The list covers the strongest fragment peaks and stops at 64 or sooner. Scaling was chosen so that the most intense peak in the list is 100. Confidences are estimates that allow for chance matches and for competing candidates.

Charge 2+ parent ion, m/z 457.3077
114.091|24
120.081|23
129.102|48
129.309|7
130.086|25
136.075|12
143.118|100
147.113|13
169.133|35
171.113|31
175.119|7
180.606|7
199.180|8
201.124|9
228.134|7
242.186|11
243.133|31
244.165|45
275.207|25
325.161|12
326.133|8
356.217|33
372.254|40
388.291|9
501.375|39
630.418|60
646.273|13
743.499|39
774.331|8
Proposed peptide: GLIELLKK
Match confidence: firm
Modified residues: none
Molecular formula: C43H80N10O11
Calculated monoisotopic mass: 912.6008 Da
Matched intensity: 69%
Bonds covered: 6 of 7
Source protein: Dihydroorotate dehydrogenase (quinone) (pyrD, B9L9P6)
Residues: 330-337
Neutral mass: 912.601 Da
Marked peaks:
y1-H2O	129.102
y1-NH3	130.086
a2	143.118
y1	147.113
b2	171.113
internal LK	242.186
internal IE	243.133
y2	275.207
internal LIE	356.217
y6++	372.254
y3	388.291
y4	501.375
y5	630.418
y6	743.499

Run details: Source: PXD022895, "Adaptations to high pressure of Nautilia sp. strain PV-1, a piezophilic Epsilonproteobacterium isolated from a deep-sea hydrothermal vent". organism=Nautilia sp. PV-1. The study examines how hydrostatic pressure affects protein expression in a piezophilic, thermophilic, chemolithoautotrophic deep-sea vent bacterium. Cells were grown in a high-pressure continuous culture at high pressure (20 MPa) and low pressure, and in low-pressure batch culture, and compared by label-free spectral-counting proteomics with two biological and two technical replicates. Sample details: strain: PV-1; material: cells; genome: NZ_CP026530. Digestion was done with trypsin. MS instrument: Q Exactive HF.